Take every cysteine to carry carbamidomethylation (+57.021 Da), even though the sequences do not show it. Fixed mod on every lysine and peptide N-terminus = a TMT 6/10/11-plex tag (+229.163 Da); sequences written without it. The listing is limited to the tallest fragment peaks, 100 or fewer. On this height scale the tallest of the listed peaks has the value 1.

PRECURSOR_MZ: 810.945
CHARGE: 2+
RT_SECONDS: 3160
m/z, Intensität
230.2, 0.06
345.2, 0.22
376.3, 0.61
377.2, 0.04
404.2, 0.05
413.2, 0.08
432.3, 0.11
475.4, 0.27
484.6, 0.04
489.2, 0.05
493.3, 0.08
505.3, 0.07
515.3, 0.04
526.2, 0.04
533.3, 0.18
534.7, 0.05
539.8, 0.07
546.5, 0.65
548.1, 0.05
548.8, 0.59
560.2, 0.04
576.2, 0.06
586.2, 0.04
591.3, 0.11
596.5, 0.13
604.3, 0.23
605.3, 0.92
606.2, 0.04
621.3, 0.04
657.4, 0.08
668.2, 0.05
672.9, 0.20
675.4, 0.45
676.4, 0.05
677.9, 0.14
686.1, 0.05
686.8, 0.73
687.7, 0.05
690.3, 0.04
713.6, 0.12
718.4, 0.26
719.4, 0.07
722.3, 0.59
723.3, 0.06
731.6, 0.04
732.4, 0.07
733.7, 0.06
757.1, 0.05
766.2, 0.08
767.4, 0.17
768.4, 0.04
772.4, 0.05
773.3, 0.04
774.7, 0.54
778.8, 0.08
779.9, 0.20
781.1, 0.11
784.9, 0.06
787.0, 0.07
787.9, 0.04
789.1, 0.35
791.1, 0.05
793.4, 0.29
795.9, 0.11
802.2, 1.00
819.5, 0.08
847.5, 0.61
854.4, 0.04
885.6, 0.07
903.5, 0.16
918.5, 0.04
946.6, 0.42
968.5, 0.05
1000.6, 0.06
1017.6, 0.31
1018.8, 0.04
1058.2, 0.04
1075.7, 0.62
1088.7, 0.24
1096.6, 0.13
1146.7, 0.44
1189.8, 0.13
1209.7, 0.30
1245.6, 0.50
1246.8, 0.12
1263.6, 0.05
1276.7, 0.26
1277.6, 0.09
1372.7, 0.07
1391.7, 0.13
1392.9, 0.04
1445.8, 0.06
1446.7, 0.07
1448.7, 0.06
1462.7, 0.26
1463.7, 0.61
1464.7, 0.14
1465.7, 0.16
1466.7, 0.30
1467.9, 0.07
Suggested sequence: DSTANEVEAVK
Confidence: 99%
Intensity explained: 50%
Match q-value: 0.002
Protein: Protein disulfide-isomerase (P4HB, P07237)
Protein's organism: Homo sapiens
Measured neutral mass: 1619.875 Da
Specificity: one end was not made by the enzyme
Peak assignments:
345.2 → b1
376.3 → y1
377.2 → y1 isotope
404.2 → a2
432.3 → b2
475.4 → y2
505.3 → a3
515.3 → b3-H2O
533.3 → b3
546.5 → y3
604.3 → b4
657.4 → y4-H2O
675.4 → y4
676.4 → y4 isotope
718.4 → b5
719.4 → b5 isotope
774.7 → y5
802.2 → p-H2O++
819.5 → a6
847.5 → b6
885.6 → y6-H2O
903.5 → y6
918.5 → a7
946.6 → b7
1000.6 → y7-NH3
1017.6 → y7
1075.7 → b8
1088.7 → y8
1146.7 → b9
1189.8 → y9
1245.6 → b10
1246.8 → b10 isotope
1276.7 → y10
1277.6 → y10 isotope

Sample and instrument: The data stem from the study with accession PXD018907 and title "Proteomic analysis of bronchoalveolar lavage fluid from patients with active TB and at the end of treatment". Biological source: Homo sapiens. Exploratory study of the host proteome in bronchoalveolar lavage fluid supernatant from tuberculosis patients, comparing active pretreatment TB cases with clinically cured patients at the end of standard 6-month therapy (one of whom later relapsed). All ten patient samples were multiplexed in a single TMT 10-plex set and fractionated into 10 fractions before LC-MS. Conditions of this sample: material: bronchoalveolar lavage fluid supernatant; mixed groups: active TB pretreatment and end of treatment in one TMT set; extract: albumin and IgG depleted, C18 StageTip fractionated peptides; fraction: fraction 2. enzyme=trypsin. Acquisition details: instrument Orbitrap Fusion Lumos, fragmentation CID. Expect fragment mass errors of up to 0.5 m/z.